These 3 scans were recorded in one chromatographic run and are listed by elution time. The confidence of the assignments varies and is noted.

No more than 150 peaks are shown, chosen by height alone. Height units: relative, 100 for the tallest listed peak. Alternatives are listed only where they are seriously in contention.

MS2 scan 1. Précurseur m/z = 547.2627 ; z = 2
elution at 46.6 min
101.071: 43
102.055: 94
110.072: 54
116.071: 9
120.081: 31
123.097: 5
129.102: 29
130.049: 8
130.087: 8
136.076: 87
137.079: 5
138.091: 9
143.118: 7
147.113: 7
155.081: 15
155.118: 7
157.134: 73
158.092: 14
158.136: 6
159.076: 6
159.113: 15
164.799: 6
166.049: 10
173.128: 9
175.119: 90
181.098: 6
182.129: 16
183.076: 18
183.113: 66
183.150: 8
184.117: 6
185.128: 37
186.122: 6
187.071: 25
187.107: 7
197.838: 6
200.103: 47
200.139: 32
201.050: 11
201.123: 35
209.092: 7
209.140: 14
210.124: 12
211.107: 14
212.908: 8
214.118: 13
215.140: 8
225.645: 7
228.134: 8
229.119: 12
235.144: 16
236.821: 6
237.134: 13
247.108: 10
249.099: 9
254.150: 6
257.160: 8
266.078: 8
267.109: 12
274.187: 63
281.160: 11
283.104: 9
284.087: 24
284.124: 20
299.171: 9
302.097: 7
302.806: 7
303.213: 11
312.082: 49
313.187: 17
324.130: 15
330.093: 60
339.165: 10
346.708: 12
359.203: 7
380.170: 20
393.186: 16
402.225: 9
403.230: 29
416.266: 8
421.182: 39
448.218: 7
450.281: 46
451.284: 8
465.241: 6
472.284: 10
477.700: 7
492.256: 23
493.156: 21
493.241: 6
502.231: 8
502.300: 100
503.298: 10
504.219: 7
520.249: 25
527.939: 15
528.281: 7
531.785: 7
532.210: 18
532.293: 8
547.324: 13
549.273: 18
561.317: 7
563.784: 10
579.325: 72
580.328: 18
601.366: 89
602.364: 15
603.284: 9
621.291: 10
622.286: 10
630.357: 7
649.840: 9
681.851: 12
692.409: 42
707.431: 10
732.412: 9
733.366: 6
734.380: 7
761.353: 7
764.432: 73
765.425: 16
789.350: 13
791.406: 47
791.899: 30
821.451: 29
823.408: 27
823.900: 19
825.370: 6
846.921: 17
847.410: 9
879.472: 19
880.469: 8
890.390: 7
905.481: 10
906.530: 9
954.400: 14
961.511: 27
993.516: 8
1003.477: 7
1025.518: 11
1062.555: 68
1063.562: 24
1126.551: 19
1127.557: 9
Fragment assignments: 175.119 is y1, 274.187 is y2, 403.230 is y3, 502.300 is y4, 601.366 is y5, 764.432 is y6, 201.050 is b2, 330.093 is b3, 493.156 is b4, 158.092 is y1-NH3, 257.160 is y2-NH3, 312.082 is b3-H2O, 302.097 is a3, 102.055 is Imm-E, 136.076 is Imm-Y, 137.079 is Imm-Y 13C, 602.364 is y5 13C
Sequences that fit: {"[Formyl]-DGEYVVEVR": "85%"}

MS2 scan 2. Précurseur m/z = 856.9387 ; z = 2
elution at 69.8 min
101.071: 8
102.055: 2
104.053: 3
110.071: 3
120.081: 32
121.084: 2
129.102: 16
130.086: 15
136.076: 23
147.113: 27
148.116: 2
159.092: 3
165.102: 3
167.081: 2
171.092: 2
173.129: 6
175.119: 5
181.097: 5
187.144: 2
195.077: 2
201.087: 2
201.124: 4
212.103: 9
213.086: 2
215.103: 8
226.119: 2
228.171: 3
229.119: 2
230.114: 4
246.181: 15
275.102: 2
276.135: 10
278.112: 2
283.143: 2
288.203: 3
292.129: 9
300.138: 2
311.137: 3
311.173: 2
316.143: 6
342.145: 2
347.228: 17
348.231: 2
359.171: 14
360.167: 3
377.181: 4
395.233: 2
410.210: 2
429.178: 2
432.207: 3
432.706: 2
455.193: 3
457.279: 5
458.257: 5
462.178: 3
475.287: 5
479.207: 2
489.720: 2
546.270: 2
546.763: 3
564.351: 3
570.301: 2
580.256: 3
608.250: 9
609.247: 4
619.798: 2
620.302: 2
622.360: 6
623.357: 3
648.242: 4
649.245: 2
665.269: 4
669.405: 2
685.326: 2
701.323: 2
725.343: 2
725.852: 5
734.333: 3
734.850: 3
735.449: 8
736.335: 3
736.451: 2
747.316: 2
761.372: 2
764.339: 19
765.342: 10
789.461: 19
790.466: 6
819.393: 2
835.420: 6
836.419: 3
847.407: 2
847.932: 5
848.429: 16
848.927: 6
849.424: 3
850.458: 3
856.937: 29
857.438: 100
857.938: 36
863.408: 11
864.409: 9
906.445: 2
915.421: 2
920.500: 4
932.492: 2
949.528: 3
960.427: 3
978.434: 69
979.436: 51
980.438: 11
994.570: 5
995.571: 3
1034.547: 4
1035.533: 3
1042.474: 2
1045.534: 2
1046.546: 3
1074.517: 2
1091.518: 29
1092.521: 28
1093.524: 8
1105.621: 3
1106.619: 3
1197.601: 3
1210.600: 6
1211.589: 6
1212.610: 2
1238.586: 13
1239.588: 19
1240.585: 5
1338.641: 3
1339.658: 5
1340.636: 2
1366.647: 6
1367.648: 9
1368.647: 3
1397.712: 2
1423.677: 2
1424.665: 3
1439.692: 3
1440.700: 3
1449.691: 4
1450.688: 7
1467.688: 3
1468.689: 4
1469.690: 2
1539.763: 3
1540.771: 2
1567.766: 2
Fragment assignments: 147.113 is y1, 246.181 is y2, 347.228 is y3, 475.287 is y4, 622.360 is y5, 850.458 is y7, 949.528 is y8, 1105.621 is y10, 316.143 is b2, 479.207 is b3, 608.250 is b4, 665.269 is b5, 764.339 is b6, 863.408 is b7, 432.207 is b7(2+), 978.434 is b8, 489.720 is b8(2+), 1091.518 is b9, 1238.586 is b10, 619.798 is b10(2+), 1366.647 is b11, 1467.688 is b12, 129.102 is y1-H2O, 130.086 is y1-NH3, 228.171 is y2-H2O, 457.279 is y4-H2O, 458.257 is y4-NH3, 462.178 is b3-NH3, 648.242 is b5-NH3, 747.316 is b6-NH3, 960.427 is b8-H2O, 1449.691 is b12-H2O, 725.343 is b12-H2O(2+), 580.256 is a4, 1338.641 is a11, 1439.692 is a12, 847.932 is precursor-H2O(2+), 848.429 is precursor-NH3(2+), 856.937 is precursor(2+), 173.129 is int TV-CO, 201.124 is int TV, 212.103 is int QT-H2O, 215.103 is int VD, 229.119 is int DI, 230.114 is int QT, 276.135 is int FQ, 359.171 is int FQT-H2O, 377.181 is int FQT, 101.071 is Imm-Q, 102.055 is Imm-E, 104.053 is Imm-M, 120.081 is Imm-F, 136.076 is Imm-Y, 121.084 is Imm-F 13C, 148.116 is y1 13C, 348.231 is y3 13C, 432.706 is b7(2+) 13C, 620.302 is b10(2+) 13C, 649.245 is b5-NH3 13C, 765.342 is b6 13C, 848.927 is precursor-NH3(2+) 13C, 849.424 is precursor-NH3(2+) 13C2, 864.409 is b7 13C, 979.436 is b8 13C, 980.438 is b8 13C2, 1092.521 is b9 13C, 1093.524 is b9 13C2, 1106.619 is y10 13C, 1239.588 is b10 13C, 1240.585 is b10 13C2, 1367.648 is b11 13C, 1368.647 is b11 13C2, 1440.700 is a12 13C, 1468.689 is b12 13C, 1469.690 is b12 13C2
Sequences that fit: {"[Formyl]-MRYEGVVDIFQTVK": "85%"}

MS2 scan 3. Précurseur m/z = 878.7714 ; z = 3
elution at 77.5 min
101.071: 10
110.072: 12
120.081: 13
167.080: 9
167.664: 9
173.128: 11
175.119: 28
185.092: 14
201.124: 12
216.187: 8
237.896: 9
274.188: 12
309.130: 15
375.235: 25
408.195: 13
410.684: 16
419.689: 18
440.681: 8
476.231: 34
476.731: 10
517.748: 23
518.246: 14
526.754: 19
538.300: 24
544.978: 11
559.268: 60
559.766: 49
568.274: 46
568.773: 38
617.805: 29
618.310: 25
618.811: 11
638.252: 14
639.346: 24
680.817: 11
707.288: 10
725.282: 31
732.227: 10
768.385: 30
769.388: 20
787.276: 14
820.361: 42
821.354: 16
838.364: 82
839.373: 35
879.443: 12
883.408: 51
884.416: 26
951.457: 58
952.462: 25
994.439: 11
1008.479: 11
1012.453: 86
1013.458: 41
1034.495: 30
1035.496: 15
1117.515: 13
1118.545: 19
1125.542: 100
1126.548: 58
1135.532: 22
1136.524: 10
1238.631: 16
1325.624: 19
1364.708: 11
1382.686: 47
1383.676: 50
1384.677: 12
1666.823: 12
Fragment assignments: 175.119 is y1, 274.188 is y2, 375.235 is y3, 538.300 is y4, 639.346 is y5, 768.385 is y6, 883.408 is y7, 1012.453 is y8, 1125.542 is y9, 1238.631 is y10, 1382.686 is y12, 309.130 is b2, 408.195 is b3, 638.252 is b5, 725.282 is b6, 838.364 is b7, 419.689 is b7(2+), 951.457 is b8, 476.231 is b8(2+), 526.754 is b9(2+), 994.439 is y8-H2O, 1666.823 is y15-NH3, 707.288 is b6-H2O, 820.361 is b7-H2O, 821.354 is b7-NH3, 410.684 is b7-H2O(2+), 1034.495 is b9-H2O, 517.748 is b9-H2O(2+), 1135.532 is b10-H2O, 568.274 is b10-H2O(2+), 617.805 is b11-H2O(2+), 173.128 is int SL-CO, 201.124 is int SL, 110.072 is Imm-H, 476.731 is b8(2+) 13C, 518.246 is b9-H2O(2+) 13C, 568.773 is b10-H2O(2+) 13C, 618.310 is b11-H2O(2+) 13C, 618.811 is b11-H2O(2+) 13C2, 769.388 is y6 13C, 839.373 is b7 13C, 884.416 is y7 13C, 952.462 is b8 13C, 1013.458 is y8 13C, 1035.496 is b9-H2O 13C, 1126.548 is y9 13C
Sequences that fit: {"H[Carbamidomethyl]NVDDSLLTTVGSLLEDETYTVR": "60%", "[Carbamidomethyl]-HNVDDSLLTTVGSLLEDETYTVR": "10%"}
Localization is not certain.

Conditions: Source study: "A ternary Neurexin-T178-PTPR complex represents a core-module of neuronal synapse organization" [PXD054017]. The study's record names Mus musculus and Rattus norvegicus. Conditions of this sample: genotype: T178B knockdown (shRNA); treatment: affinity purification with anti-PTPRS; method: Q Exactive HF-X, HCD top25. The protein sample was treated with trypsin for digestion.